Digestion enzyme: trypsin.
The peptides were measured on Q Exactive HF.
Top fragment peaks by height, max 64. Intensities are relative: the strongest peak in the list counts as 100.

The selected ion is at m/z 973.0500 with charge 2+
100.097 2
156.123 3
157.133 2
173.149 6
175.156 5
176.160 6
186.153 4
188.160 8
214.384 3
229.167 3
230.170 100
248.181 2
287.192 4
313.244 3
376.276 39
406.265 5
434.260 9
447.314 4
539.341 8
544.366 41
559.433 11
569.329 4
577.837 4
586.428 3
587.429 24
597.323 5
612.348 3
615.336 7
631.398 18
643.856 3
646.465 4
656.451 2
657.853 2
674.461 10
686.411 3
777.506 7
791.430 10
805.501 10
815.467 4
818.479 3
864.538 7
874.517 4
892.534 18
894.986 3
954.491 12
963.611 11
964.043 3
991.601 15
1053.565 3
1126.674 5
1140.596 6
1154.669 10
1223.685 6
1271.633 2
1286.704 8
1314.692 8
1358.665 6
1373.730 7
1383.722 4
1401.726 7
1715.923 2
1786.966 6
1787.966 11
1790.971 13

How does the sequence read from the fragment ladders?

Taking the precursor at m/z 973.0500 with its charge of 2+, we get a neutral mass of 1944.085 Da.

Reading from the C-terminal end, the y series starts at water plus a proton (19.018):
y1 376.276: +357.258 = K(+229.16)
y2 447.314: +71.038 = A
y3 544.366: +97.052 = P
y4 631.398: +87.032 = S
y5 791.430: +160.032 = C(+57.02)
y6 954.491: +163.061 = Y
y7 1053.565: +99.074 = V
y8 1140.596: +87.031 = S
y9 1271.633: +131.037 = M
y10 1358.665: +87.032 = S
Mass difference, last y ion to MH+: 586.43 = K(+229.16) with the terminal +229.16

b-ion series, N-terminus onward, starting at 1.007 (a proton):
b1 587.429: +586.422 = K(+229.16) with the terminal +229.16
b2 674.461: +87.032 = S
b3 805.501: +131.040 = M
b4 892.534: +87.033 = S
b5 991.601: +99.067 = V
b6 1154.669: +163.068 = Y
b7 1314.692: +160.023 = C(+57.02)
b8 1401.726: +87.034 = S
Interval from the last b ion to the full peptide (MH+ less H2O): 525.36 = an unread stretch

The assignment is (tmt)-K(tmt)SMSVYC(cam)SPAK(tmt), and calculation gives its mass as 1944.078 Da.

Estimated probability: 0.99
Fragment annotation: 376.276 = y1 +K(tmt); 447.314 = y2 +A; 544.366 = y3 +P; 631.398 = y4 +S; 791.430 = y5 +C(cam); 954.491 = y6 +Y; 1053.565 = y7 +V; 1140.596 = y8 +S; 1271.633 = y9 +M; 1358.665 = y10 +S; 587.429 = b1 +(tmt)-K(tmt); 674.461 = b2 +S; 805.501 = b3 +M; 892.534 = b4 +S; 991.601 = b5 +V; 1154.669 = b6 +Y; 577.837 = b6++; 1314.692 = b7 +C(cam); 657.853 = b7++; 1401.726 = b8 +S; 656.451 = b2-H2O; 874.517 = b4-H2O; 569.329 = b6-NH3++; 1383.722 = b8-H2O; 559.433 = a1; 646.465 = a2; 777.506 = a3; 864.538 = a4; 963.611 = a5; 1126.674 = a6; 1286.704 = a7; 1373.730 = a8; 964.043 = precursor-H2O++; 230.170 = whole tag